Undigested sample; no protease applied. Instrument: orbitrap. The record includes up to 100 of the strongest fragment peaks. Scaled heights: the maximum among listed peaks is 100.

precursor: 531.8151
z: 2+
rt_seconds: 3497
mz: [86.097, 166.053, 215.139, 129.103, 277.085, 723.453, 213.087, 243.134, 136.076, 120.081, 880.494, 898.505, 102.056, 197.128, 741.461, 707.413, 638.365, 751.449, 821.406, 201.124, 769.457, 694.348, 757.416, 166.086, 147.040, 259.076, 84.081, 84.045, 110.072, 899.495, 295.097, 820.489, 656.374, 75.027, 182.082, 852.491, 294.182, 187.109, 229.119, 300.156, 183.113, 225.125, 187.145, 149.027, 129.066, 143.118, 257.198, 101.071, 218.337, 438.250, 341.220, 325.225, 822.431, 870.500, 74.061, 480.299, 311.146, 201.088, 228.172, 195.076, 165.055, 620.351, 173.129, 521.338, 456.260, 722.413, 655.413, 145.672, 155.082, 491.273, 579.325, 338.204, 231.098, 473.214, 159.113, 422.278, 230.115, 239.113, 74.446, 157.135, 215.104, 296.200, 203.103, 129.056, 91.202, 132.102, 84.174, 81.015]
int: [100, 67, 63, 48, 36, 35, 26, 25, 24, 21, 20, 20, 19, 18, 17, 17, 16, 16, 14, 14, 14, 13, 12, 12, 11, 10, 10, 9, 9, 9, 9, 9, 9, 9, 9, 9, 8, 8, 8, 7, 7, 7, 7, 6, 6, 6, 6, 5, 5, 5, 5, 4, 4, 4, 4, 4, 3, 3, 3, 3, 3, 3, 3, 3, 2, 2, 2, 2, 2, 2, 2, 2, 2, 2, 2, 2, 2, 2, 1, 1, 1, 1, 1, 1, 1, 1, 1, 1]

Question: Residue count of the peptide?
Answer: 9 amino acid residues.

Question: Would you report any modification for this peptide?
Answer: None to report.

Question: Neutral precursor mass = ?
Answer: 1061.616 Da = 2 × (m/z − 1.00728).

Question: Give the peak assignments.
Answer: 166.086: y1 | 294.182: y2 | 422.278: y3 | 521.338: y4 | 707.413: y6 | 820.489: y7 | 243.134: b2 | 769.457: b7 | 225.125: b2-H2O | 338.204: b3-H2O | 751.449: b7-H2O | 102.056: a1 | 215.139: a2 | 300.156: internal IAD | 84.045: imm E-H2O | 84.081: imm K-NH3 | 86.097: imm L/I | 120.081: imm F

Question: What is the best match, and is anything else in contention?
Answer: EIIADVKKF
Posterior probability: 95%

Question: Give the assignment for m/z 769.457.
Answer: The ion b7 accounts for m/z 769.457: the first 7 residues (EIIADVK), charge 1+.

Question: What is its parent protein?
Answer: Ran-binding protein 17 (RANBP17, Q9H2T7), residues 131 to 139.